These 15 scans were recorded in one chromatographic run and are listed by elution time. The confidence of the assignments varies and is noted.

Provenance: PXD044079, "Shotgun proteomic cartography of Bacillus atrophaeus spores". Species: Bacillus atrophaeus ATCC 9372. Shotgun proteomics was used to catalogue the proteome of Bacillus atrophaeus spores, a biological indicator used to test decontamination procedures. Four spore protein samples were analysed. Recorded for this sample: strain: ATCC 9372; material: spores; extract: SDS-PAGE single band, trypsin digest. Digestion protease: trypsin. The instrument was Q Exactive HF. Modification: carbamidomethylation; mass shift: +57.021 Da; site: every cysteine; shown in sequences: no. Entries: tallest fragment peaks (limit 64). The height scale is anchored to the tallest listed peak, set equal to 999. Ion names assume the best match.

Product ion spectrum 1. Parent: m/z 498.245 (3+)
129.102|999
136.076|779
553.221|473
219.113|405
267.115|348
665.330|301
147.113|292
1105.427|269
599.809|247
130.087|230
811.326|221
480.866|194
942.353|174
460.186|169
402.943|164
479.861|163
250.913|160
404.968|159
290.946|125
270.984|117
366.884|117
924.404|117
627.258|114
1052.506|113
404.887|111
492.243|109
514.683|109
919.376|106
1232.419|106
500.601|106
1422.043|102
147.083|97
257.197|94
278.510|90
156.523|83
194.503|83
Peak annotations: 129.102 [y1-H2O]; 130.087 [y1-NH3]; 136.076 [imm(Y)]; 147.113 [y1]; 257.197 [y2-H2O]; 267.115 [a2]; 460.186 [b7 2+]; 492.243 [precursor-H2O 3+]; 553.221 [b9 2+]; 599.809 [y10 2+]; 665.330 [y11 2+]; 919.376 [b7]; 1105.427 [b9]
Proposed sequence: YMSRHDEADIKK - 90%
Matched intensity: 58% | Organism: Bacillus atrophaeus

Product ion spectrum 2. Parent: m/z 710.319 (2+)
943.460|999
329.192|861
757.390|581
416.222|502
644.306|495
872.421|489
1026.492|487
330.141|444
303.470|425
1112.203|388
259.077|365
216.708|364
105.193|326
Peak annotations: 329.192 [y3]; 330.141 [b3]; 416.222 [y4]; 644.306 [y6]; 757.390 [y7]; 872.421 [y8]; 943.460 [y9]; 1026.492 [y10-CH4SO]
Proposed sequence: NSQM[Oxidation]ADLNNSPGR - 99%
Matched intensity: 72% | Organism: Bacillus atrophaeus

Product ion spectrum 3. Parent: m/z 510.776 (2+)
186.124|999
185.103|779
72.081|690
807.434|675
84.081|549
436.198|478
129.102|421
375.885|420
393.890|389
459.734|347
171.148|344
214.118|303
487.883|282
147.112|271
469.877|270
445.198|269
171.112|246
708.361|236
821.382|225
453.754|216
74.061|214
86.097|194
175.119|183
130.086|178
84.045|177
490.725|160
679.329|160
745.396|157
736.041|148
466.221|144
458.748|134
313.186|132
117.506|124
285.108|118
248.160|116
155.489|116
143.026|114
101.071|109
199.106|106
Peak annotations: 72.081 [imm(V)]; 84.045 [imm(E-H2O)]; 84.081 [imm(K-NH3)]; 129.102 [y1-H2O]; 130.086 [y1-NH3]; 147.112 [y1]; 186.124 [a2]; 214.118 [b2]; 313.186 [b3]; 453.754 [y7 2+]; 708.361 [y5]; 745.396 [b6]; 807.434 [y6]
Proposed sequence: NVVFREEK - 99%
Matched intensity: 45% | Organism: Bacillus atrophaeus

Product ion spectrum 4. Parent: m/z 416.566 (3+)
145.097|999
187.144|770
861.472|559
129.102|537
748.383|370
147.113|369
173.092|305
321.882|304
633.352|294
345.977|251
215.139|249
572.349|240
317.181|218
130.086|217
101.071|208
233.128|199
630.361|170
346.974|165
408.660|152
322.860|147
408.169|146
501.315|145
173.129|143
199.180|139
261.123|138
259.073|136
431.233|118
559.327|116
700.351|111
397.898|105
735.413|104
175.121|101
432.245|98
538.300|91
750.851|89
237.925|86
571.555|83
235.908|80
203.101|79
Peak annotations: 129.102 [y1-H2O]; 130.086 [y1-NH3]; 145.097 [a2]; 147.113 [y1]; 173.092 [b2]; 187.144 [int TI-CO]; 215.139 [int TI]; 317.181 [y6 2+]; 431.233 [y8 2+]; 538.300 [y10 2+]; 633.352 [y6]; 748.383 [y7]; 861.472 [y8]
Proposed sequence: TATIIDGKETAK - 90%
Matched intensity: 58% | Organism: Bacillus atrophaeus

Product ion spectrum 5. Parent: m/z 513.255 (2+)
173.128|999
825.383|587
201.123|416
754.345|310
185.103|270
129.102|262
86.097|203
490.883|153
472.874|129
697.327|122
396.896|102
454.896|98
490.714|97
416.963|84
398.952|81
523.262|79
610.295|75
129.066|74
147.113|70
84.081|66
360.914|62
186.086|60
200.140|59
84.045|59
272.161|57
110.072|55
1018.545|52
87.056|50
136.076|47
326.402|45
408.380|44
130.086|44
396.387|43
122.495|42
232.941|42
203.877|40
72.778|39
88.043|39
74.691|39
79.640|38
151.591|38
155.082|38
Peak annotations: 86.097 [imm(L/I)]; 87.056 [imm(N)]; 129.066 [int AG]; 136.076 [imm(Y)]; 173.128 [a2]; 186.086 [int NA]; 201.123 [b2]; 272.161 [b3]; 523.262 [y4]; 610.295 [y5]; 697.327 [y6]; 754.345 [y7]; 825.383 [y8]
Proposed sequence: SLAGSSYNAR - 99%
Matched intensity: 58% | Organism: Bacillus atrophaeus

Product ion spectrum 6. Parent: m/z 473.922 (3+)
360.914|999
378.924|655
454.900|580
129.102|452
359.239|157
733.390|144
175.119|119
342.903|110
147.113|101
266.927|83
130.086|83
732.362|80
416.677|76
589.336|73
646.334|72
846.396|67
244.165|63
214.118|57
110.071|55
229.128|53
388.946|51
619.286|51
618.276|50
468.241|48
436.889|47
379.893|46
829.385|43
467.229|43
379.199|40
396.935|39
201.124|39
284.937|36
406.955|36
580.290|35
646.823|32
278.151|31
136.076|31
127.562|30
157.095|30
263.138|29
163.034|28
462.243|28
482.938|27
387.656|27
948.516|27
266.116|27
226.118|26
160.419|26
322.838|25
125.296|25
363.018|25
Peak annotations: 129.102 [y1-H2O]; 130.086 [y1-NH3]; 147.113 [y1]; 226.118 [b2-H2O]; 278.151 [y2]; 379.199 [y3]; 468.241 [precursor-NH3 3+]; 589.336 [y5]; 646.334 [y12 2+]; 733.390 [y7]; 948.516 [y9]
Proposed sequence: KDDISKGSPITMK - 90%
Matched intensity: 21% | Organism: Bacillus atrophaeus

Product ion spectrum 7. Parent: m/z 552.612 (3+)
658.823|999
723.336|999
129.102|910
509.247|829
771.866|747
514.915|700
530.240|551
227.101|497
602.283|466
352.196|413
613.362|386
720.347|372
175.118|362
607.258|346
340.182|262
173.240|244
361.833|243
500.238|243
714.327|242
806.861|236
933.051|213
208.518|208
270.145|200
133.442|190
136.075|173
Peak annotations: 175.118 [y1]; 227.101 [int PE]; 340.182 [b3]; 500.238 [y8-H2O 2+]; 509.247 [y8 2+]; 514.915 [y13 3+]; 602.283 [y10 2+]; 658.823 [y11 2+]; 714.327 [y12-H2O 2+]; 723.336 [y12 2+]; 771.866 [y13 2+]
Proposed sequence: LPEIADHTSTMERR - 90%
Matched intensity: 58% | Organism: Bacillus atrophaeus

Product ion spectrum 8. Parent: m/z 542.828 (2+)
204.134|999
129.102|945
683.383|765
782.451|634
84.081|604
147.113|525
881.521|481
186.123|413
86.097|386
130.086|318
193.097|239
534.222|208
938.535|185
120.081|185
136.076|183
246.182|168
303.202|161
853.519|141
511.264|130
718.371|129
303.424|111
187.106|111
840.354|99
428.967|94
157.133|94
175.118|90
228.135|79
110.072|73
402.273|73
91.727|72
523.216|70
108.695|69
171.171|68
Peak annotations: 84.081 [imm(K-NH3)]; 86.097 [imm(L/I)]; 129.102 [y1-H2O]; 130.086 [y1-NH3]; 147.113 [y1]; 157.133 [a2]; 186.123 [y2-H2O]; 187.106 [y2-NH3]; 204.134 [y2]; 228.135 [int LN]; 303.202 [y3]; 402.273 [y4]; 683.383 [b6]; 782.451 [b7]; 853.519 [a8]; 881.521 [b8]; 938.535 [b9]
Proposed sequence: ALNRLDVVGK - 90%
Matched intensity: 78% | Organism: Bacillus atrophaeus

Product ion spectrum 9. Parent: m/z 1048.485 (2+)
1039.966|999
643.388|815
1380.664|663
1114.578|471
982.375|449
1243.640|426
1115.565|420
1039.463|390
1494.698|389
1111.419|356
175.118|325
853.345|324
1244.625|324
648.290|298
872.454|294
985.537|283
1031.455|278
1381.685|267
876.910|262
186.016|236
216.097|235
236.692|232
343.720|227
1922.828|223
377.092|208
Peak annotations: 175.118 [y1]; 216.097 [b2]; 643.388 [y5]; 853.345 [b7]; 872.454 [y7]; 982.375 [b8]; 985.537 [y8]; 1039.463 [precursor-H2O 2+]; 1039.966 [precursor-NH3 2+]; 1111.419 [b9]; 1114.578 [y9]; 1243.640 [y10]; 1380.664 [y11]; 1494.698 [y12]
Proposed sequence: SQEEQNHEELNDQLQVR - 99%
Matched intensity: 68% | Organism: Bacillus atrophaeus

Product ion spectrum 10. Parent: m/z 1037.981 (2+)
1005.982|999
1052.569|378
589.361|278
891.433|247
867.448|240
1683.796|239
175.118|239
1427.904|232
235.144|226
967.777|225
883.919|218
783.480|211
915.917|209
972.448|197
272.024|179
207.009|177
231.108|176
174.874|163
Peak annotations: 175.118 [y1]; 589.361 [y5]; 867.448 [y7]; 883.919 [y17-CH4SO 2+]; 915.917 [y17 2+]; 972.448 [y18 2+]; 1005.982 [precursor-CH4SO 2+]; 1052.569 [y9]; 1683.796 [y16]
Proposed sequence: MLM[Oxidation]GAGDEMAGKYDLTSLR - 75% or MLMGAGDEM[Oxidation]AGKYDLTSLR - 10%
Organism: Bacillus atrophaeus

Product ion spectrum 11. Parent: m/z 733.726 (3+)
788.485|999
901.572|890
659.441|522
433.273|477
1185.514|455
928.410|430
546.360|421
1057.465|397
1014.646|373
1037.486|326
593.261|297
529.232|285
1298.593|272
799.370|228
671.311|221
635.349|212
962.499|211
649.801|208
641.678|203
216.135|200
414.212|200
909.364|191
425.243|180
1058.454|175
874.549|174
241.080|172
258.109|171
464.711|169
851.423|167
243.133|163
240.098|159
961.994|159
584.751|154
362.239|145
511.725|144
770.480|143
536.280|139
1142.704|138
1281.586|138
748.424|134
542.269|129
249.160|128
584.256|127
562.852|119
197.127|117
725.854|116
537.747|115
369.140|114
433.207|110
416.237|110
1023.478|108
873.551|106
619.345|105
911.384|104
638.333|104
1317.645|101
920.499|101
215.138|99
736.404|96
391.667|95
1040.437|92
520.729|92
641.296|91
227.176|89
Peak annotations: 215.138 [int IE-CO]; 216.135 [int SK]; 227.176 [int LI]; 240.098 [int QE-H2O]; 243.133 [int IE]; 249.160 [a2]; 258.109 [int QE]; 362.239 [y3]; 414.212 [b3]; 433.273 [y4]; 464.711 [b7 2+]; 529.232 [b8 2+]; 542.269 [b4]; 546.360 [y5]; 562.852 [y10-H2O 2+]; 584.256 [b9-H2O 2+]; 584.751 [b9-NH3 2+]; 593.261 [b9 2+]; 641.296 [b10-NH3 2+]; 641.678 [y16 3+]; 649.801 [b10 2+]; 659.441 [y6]; 671.311 [b5]; 770.480 [y7-H2O]; 788.485 [y7]; 799.370 [b6]; 901.572 [y8]; 911.384 [b7-NH3]; 928.410 [b7]; 1014.646 [y9]; 1040.437 [b8-NH3]; 1057.465 [b8]; 1142.704 [y10]; 1185.514 [b9]; 1298.593 [b10]
Proposed sequence: YLHQEQEEQLIELIASKK - 99%
Matched intensity: 69% | Organism: Bacillus atrophaeus

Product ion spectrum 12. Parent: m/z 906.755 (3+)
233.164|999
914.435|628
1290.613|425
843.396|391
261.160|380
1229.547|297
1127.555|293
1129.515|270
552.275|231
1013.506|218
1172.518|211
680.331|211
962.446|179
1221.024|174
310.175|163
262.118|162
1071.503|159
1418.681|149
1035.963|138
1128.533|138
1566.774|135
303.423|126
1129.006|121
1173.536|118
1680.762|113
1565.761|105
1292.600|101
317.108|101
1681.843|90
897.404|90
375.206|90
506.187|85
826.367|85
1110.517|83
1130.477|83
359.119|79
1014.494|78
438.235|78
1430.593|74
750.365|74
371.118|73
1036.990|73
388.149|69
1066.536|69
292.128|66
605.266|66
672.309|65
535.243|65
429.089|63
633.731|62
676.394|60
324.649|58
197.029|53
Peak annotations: 233.164 [a2]; 261.160 [b2]; 262.118 [int FN]; 292.128 [int YQ]; 310.175 [y2]; 317.108 [int NSD]; 359.119 [int NED]; 375.206 [b3]; 438.235 [y3]; 506.187 [int FNED]; 535.243 [y4-NH3]; 552.275 [y4]; 680.331 [y5]; 826.367 [y6-NH3]; 843.396 [y6]; 897.404 [y7-NH3]; 914.435 [y7]; 962.446 [y15 2+]; 1013.506 [y8]; 1035.963 [y16 2+]; 1071.503 [y17 2+]; 1110.517 [y9-NH3]; 1127.555 [y9]; 1129.006 [y18 2+]; 1129.515 [y18 2+ isotope]; 1172.518 [y19 2+]; 1221.024 [y20-NH3 2+]; 1229.547 [y20 2+]; 1290.613 [y10]; 1418.681 [y11]; 1565.761 [y12]; 1566.774 [y12 isotope]
Proposed sequence: IFNSDAFNEDFKYNVAYQNQYK - 99%
Matched intensity: 80% | Organism: Bacillus atrophaeus

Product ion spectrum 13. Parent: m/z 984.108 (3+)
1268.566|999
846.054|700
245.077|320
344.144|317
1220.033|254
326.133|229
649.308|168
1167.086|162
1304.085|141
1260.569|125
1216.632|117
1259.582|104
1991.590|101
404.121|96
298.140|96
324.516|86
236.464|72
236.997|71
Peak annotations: 245.077 [b2]; 326.133 [b3-H2O]; 344.144 [b3]; 404.121 [int ENC]; 649.308 [y5]; 1220.033 [y20 2+]; 1259.582 [y21-H2O 2+]; 1268.566 [y21 2+]; 1304.085 [y22 2+]
Proposed sequence: EDVAPPTINFELKDENCDVDCISNR - 60%

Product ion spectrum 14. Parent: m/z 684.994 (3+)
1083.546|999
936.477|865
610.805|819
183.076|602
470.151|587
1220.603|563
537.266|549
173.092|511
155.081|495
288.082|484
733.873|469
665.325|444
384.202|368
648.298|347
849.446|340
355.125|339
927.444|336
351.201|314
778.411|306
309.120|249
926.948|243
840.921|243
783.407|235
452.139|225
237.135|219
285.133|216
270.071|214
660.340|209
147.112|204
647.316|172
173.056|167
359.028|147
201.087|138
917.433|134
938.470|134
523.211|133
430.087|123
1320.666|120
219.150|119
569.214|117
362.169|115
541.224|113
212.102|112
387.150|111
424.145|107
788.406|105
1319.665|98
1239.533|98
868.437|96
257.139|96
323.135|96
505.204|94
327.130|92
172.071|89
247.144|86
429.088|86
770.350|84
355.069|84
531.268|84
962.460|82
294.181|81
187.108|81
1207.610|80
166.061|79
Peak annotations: 147.112 [y1]; 173.056 [int GD]; 173.092 [a2]; 183.076 [b2-H2O]; 201.087 [b2]; 219.150 [int VF-CO]; 237.135 [int VH]; 247.144 [int VF]; 257.139 [int HF-CO]; 285.133 [int HF]; 288.082 [int GDD]; 294.181 [y2]; 351.201 [y3]; 355.125 [b4-H2O]; 362.169 [int DVF]; 384.202 [int FVH]; 387.150 [int GDDV]; 470.151 [b5-H2O]; 531.268 [int FVHF]; 537.266 [y5]; 569.214 [b6-H2O]; 610.805 [y11 2+]; 647.316 [y6-H2O]; 648.298 [y6-NH3]; 660.340 [y12 2+]; 665.325 [y6]; 733.873 [y13 2+]; 778.411 [y7]; 783.407 [y14 2+]; 840.921 [y15 2+]; 849.446 [y8]; 926.948 [y17 2+]; 927.444 [y17 2+ isotope]; 936.477 [y9]; 962.460 [y18 2+]; 1083.546 [y10]; 1220.603 [y11]; 1319.665 [y12]; 1320.666 [y12 isotope]
Proposed sequence: EAGDDVFVHFSAIQGEGFK - 99%
Matched intensity: 79% | Organism: Bacillus atrophaeus

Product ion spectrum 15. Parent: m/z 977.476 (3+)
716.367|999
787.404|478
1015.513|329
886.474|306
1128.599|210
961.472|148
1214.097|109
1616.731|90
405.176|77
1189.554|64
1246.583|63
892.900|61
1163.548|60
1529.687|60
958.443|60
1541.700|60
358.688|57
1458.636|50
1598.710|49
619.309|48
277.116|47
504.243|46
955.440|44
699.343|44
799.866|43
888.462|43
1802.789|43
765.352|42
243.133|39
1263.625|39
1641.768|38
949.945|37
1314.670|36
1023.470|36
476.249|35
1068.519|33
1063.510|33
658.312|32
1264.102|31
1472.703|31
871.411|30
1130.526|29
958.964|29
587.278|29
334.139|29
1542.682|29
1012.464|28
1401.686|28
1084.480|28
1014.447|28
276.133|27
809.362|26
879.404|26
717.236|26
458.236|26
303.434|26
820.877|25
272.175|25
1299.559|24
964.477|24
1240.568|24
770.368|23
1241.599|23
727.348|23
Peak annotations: 243.133 [int LE]; 276.133 [b3]; 277.116 [int FE]; 334.139 [int GFE]; 358.688 [y7 2+]; 405.176 [b4]; 458.236 [y4-NH3]; 476.249 [a5]; 504.243 [b5]; 587.278 [b6-H2O]; 619.309 [y6]; 658.312 [b7-H2O]; 699.343 [y7-NH3]; 716.367 [y7]; 765.352 [b15 2+]; 770.368 [y8-NH3]; 787.404 [y8]; 799.866 [b16-H2O 2+]; 886.474 [y9]; 892.900 [b17-H2O 2+]; 949.945 [b18-NH3 2+]; 958.443 [b18 2+]; 961.472 [b9]; 1014.447 [b19-NH3 2+]; 1015.513 [y10]; 1063.510 [y20 2+]; 1128.599 [y11]; 1163.548 [y22 2+]; 1189.554 [b11]; 1214.097 [y23 2+]; 1246.583 [b12]; 1263.625 [y24 2+]; 1264.102 [b25 2+]; 1314.670 [y12]; 1401.686 [y13]; 1529.687 [b15]; 1598.710 [b16-H2O]; 1616.731 [b16]; 1802.789 [b17]
Proposed sequence: AGFEVTAERPMGPDASWLEVAPSGAQTR - 99%
Matched intensity: 84% | Organism: Bacillus atrophaeus